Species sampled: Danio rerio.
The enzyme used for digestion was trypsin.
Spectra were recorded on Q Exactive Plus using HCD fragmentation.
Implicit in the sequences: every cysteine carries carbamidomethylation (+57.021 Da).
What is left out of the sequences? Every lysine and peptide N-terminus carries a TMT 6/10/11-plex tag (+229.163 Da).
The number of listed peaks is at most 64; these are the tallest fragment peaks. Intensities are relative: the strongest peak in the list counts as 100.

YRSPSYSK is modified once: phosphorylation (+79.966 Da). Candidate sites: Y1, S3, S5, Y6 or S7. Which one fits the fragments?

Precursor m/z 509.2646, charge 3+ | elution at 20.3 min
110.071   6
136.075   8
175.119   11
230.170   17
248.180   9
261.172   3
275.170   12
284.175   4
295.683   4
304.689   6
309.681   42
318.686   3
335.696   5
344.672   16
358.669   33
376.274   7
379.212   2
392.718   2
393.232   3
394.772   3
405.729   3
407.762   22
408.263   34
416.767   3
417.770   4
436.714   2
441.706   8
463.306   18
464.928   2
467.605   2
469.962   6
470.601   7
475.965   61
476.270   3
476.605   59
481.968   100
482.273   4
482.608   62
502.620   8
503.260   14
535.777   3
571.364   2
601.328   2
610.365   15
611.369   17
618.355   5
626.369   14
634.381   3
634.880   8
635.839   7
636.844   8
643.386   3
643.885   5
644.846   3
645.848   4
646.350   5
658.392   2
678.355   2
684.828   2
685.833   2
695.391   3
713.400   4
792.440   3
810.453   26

b2++ at 275.170 and b1 at 393.232: consistent with S3, not with Y1. Fits S3, not S5: b3++ at 358.669, y4 at 713.400 and y5 at 810.453. What is seen for b3++ at 358.669, y3 at 626.369 and y5 at 810.453 fits S3 and does not fit Y6. Site: S3. Peptide: YRS(ph)PSYSK.

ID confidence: high
Fragment annotation: 376.27 [y1]; 463.31 [y2]; 626.37 [y3]; 713.40 [y4]; 810.45 [y5]; 405.73 [y5++]; 393.23 [b1]; 275.17 [b2++]; 358.67 [b3++]; 695.39 [y4-H2O]; 792.44 [y5-H2O]; 618.36 [b3-H3PO4]; 309.68 [b3-H3PO4++]; 441.71 [b5-H2O++]; 476.61 [precursor-H3PO4+++]; 503.26 [precursor-H2O+++]; 136.08 [Imm-Y]; 230.17 [cleaved tag]